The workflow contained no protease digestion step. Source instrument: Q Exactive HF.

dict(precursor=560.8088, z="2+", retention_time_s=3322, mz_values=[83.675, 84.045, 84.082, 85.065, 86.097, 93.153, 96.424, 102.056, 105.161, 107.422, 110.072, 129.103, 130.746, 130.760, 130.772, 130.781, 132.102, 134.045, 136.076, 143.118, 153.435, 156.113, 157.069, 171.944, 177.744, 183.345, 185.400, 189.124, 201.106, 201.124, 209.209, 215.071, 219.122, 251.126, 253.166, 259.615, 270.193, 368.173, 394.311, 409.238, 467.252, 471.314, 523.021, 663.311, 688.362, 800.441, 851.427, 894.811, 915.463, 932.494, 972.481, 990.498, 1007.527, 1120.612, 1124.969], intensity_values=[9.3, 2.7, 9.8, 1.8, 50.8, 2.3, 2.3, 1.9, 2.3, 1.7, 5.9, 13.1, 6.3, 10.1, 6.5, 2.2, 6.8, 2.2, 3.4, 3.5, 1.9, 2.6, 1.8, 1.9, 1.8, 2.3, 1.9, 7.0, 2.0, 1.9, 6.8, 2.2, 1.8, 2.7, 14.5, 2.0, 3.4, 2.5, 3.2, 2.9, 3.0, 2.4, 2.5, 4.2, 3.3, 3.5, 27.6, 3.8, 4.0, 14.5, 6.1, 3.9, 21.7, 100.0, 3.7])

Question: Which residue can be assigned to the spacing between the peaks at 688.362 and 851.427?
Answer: A difference of 163.065 is observed; it matches tyrosine (Y), residue mass 163.063.

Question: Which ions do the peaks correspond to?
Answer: 132.102: y1 +L | 189.124: y2 +G | 688.362: y6 | 851.427: y7 +Y | 1007.527: y8 +R | 270.193: b2 +LR | 409.238: b6^2 | 932.494: b7 +D | 990.498: y8-17 | 253.166: b2-17 | 800.441: b6-17 | 915.463: b7-17 | 1120.612: precursor | 86.097: immonium L/I | 136.076: immonium Y

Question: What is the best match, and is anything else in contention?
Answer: LRYLRDDGL
ID confidence: confident, 99%

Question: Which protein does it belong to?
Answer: Kelch-like protein 21 (KLHL21, Q9UJP4), residues 182 to 190.

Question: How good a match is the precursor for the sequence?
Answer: The computed m/z is 560.8091; the error is therefore -0.5 ppm.

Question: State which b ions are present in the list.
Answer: b2, b6 and b7.